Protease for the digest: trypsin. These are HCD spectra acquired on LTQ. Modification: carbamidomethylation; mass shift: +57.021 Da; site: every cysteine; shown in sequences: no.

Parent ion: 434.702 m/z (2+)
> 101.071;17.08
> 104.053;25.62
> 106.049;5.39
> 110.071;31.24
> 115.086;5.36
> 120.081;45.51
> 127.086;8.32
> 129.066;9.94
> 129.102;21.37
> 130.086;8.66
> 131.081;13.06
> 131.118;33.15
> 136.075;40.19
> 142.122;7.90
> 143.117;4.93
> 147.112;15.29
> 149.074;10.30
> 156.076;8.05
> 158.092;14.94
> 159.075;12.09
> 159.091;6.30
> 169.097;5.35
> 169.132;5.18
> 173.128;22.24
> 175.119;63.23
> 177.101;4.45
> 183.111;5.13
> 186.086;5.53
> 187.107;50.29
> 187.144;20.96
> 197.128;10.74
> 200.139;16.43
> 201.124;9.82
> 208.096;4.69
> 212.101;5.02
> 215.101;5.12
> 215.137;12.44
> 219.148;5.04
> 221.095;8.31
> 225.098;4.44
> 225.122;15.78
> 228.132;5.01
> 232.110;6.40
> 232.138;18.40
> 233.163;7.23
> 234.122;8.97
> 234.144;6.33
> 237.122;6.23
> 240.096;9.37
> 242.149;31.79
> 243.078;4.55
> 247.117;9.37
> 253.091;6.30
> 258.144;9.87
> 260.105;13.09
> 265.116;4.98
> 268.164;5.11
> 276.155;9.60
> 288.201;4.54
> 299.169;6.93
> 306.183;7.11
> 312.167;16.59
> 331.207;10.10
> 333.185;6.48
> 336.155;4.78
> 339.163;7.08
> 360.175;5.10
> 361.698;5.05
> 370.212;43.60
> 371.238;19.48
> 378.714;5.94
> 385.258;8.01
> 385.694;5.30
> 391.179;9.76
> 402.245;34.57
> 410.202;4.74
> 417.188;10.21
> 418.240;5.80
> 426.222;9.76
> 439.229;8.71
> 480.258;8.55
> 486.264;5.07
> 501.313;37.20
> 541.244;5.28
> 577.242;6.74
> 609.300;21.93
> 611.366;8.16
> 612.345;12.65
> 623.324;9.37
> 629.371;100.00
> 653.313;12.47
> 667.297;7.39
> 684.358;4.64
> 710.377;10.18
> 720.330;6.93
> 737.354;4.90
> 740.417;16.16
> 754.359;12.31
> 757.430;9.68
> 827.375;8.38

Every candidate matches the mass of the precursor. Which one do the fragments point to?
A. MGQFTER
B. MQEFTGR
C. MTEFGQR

Option B. Looking at matched b and y ions, we get 2 for A, 7 for B and 2 for C.

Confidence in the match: 0.99
What each peak is:
| m/z | ion |
|---|---|
| 101.071 | immonium Q |
| 104.053 | immonium M |
| 120.081 | immonium F |
| 158.092 | y1-NH3 |
| 175.119 | y1 |
| 232.110 | a2 |
| 232.138 | y2 |
| 243.078 | b2-NH3 |
| 260.105 | b2 |
| 333.185 | y3 |
| 360.175 | y6-H2O^2+ |
| 480.258 | y4 |
| 609.300 | y5 |
| 720.330 | y6-NH3 |
| 737.354 | y6 |